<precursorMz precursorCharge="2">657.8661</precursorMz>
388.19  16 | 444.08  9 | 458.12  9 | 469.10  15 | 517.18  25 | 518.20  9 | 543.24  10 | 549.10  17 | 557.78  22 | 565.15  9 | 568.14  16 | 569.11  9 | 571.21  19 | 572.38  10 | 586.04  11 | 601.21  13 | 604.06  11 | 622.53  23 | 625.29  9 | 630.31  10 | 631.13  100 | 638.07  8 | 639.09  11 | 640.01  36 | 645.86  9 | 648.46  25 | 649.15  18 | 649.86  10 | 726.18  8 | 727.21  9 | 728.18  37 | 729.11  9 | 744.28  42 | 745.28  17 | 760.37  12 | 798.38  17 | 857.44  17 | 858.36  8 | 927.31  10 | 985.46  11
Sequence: ISEQINLEIQK (prob. 99%)
Precursor mass error: -1.1 ppm
Explained intensity: 39%
Bond coverage: 8 of 10
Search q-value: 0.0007
Stretches of unproven order: I9-K11
Peak identities:
388.19  16 [y3] | 444.08  9 [?] | 458.12  9 [b4] | 469.10  15 [?] | 517.18  25 [y4] | 518.20  9 [y4 iso1] | 543.24  10 [a5] | 549.10  17 [?] | 557.78  22 [y9 2+] | 565.15  9 [?] | 568.14  16 [?] | 569.11  9 [?] | 571.21  19 [b5] | 572.38  10 [?] | 586.04  11 [?] | 601.21  13 [y10 2+] | 604.06  11 [?] | 622.53  23 [?] | 625.29  9 [?] | 630.31  10 [y5] | 631.13  100 [?] | 638.07  8 [?] | 639.09  11 [?] | 640.01  36 [?] | 645.86  9 [?] | 648.46  25 [?] | 649.15  18 [?] | 649.86  10 [?] | 726.18  8 [y6-H2O] | 727.21  9 [?] | 728.18  37 [?] | 729.11  9 [?] | 744.28  42 [y6] | 745.28  17 [y6 iso1] | 760.37  12 [?] | 798.38  17 [b7] | 857.44  17 [y7] | 858.36  8 [y7 iso1] | 927.31  10 [b8] | 985.46  11 [y8]

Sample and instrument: Sampled organism(s): Pieris rapae rapae. Recorded for this sample: health: wild-caught adult male. Peptides were generated by digestion with trypsin. Spectra from Orbitrap Fusion Lumos, fragmentation method CID. Low-resolution MS/MS; allow 0.5 m/z on fragment masses.